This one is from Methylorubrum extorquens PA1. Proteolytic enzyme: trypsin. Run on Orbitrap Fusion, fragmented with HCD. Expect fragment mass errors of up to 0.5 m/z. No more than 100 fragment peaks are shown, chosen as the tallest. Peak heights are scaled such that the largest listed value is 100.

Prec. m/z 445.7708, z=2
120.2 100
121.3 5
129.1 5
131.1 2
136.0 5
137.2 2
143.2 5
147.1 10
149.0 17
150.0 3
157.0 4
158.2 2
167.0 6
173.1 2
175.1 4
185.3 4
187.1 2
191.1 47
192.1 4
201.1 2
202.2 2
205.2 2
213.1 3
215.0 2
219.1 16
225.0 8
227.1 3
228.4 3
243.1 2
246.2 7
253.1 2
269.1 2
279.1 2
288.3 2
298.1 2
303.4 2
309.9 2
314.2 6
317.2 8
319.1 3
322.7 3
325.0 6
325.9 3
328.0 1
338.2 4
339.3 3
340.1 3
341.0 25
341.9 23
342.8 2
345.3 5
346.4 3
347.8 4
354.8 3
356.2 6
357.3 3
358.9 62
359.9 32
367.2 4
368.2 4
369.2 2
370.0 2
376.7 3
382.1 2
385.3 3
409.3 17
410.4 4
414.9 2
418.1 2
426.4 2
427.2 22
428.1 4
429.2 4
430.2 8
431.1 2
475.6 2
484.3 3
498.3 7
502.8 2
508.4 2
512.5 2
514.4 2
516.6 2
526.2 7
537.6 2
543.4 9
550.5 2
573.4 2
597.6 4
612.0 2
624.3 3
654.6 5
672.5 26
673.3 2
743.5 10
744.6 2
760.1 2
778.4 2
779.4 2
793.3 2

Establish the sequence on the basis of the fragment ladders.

Precursor: m/z 445.7708; charge: 2+; neutral mass: 889.527 Da.

y ions read from the C-terminal end; the starting point is water plus a proton (19.018):
y1 147.1: +128.1 = K/Q
y2 246.2: +99.1 = V
y3 317.2: +71.0 = A
y4 430.2: +113.0 = L/I
y5 543.4: +113.2 = L/I
y6 672.5: +129.1 = E
y7 743.5: +71.0 = A
Taking the last y ion from MH+ leaves 147.0 = F

The match is the peptide FAELLAVK. Its calculated mass is 889.527 Da. These steps cannot tell L from I or K from Q.

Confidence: 99%
Ions assigned:
191.1: a2
672.5: y6
219.1: b2
743.5: y7
147.1: y1
543.4: y5
430.2: y4
317.2: y3
246.2: y2
129.1: y1-H2O
201.1: b2-H2O
744.6: y7 M+1
431.1: y4 M+1